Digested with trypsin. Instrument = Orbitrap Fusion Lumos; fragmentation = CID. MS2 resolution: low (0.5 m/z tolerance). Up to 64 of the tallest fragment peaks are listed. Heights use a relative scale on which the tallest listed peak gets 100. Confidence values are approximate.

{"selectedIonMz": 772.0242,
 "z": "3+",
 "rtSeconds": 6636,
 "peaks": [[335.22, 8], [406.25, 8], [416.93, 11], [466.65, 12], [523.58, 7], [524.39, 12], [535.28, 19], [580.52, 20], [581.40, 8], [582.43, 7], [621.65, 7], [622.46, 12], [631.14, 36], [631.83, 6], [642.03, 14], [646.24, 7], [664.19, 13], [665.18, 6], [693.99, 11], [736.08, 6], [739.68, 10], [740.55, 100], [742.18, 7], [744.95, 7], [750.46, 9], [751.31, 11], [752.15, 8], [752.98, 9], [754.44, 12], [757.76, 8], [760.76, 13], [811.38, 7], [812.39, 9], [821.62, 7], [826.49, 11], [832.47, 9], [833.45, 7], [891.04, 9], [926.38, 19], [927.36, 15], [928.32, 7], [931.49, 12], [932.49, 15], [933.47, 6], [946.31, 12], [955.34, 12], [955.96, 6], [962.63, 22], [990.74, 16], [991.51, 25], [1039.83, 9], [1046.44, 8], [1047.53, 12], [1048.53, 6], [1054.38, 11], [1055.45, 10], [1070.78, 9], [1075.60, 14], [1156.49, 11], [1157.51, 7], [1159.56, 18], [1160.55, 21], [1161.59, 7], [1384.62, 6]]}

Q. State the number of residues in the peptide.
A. The peptide has 17 residues.

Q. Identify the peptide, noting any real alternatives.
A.
1. (+229.16)-SNTNWVDITQDFEEAC(+57.02)R	firm, 99%

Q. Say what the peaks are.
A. y2+ at 335.22, y3+ at 406.25, y4+ at 535.28, b8++ at 580.52, b9++ at 631.14, y5+ at 664.19, y5+ 13C at 665.18, y12++ at 742.18, y6+ at 811.38, b5+ at 832.47, y7+ at 926.38, y7+ 13C at 927.36, b6+ at 931.49, b7+ at 1046.44, y8+ at 1054.38, b16++ at 1070.78, b8+ at 1159.56

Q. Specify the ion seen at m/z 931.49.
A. It is b6+ at m/z 931.49: the first 6 residues (SNTNWV), charge 1+.

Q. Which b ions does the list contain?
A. b5, b6, b7, b8, b9 and b16.